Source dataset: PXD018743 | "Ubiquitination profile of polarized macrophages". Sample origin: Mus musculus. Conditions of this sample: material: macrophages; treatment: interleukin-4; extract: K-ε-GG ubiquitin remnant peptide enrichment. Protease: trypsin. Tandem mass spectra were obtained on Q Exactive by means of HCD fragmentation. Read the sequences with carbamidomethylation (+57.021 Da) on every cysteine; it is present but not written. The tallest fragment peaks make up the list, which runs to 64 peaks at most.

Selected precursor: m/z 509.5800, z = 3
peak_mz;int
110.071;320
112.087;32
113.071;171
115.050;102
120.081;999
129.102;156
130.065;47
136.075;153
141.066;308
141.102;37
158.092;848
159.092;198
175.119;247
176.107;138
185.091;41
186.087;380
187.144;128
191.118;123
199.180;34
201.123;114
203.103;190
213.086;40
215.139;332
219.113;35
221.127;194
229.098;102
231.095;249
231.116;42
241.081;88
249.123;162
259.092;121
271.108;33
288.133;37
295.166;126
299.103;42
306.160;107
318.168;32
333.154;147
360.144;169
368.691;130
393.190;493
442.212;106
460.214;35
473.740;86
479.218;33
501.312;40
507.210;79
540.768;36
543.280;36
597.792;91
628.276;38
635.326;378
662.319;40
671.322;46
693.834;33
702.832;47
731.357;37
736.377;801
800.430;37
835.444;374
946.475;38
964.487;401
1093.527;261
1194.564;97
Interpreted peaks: imm(R-NH3) 112.087, imm(F) 120.081, a2+ 158.092, y1+ 175.119, b2+ 186.087, AF-CO internal 191.118, VT internal 201.123, AF internal 219.113, FT-CO internal 221.127, EE-H2O internal 241.081, FT internal 249.123, EE internal 259.092, y2+ 306.160, y4++ 318.168, b3+ 333.154, y5++ 368.691, y3+ 393.190, y7-H2O++ 473.740, FTEE internal 507.210, y9++ 597.792, y4+ 635.326, y10-H2O++ 662.319, y10++ 671.322, y5+ 736.377, y6+ 835.444, y7-H2O+ 946.475, y7+ 964.487, y8+ 1093.527, y9+ 1194.564
Call: NAFTEEVTK[GG]SMR (prob. 99%)
PTMs: a diglycine remnant of ubiquitin on K9
Error: -0.9 ppm
Explained intensity: 65%
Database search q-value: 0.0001
Taxon: Mus musculus
Neutral mass: 1525.718 Da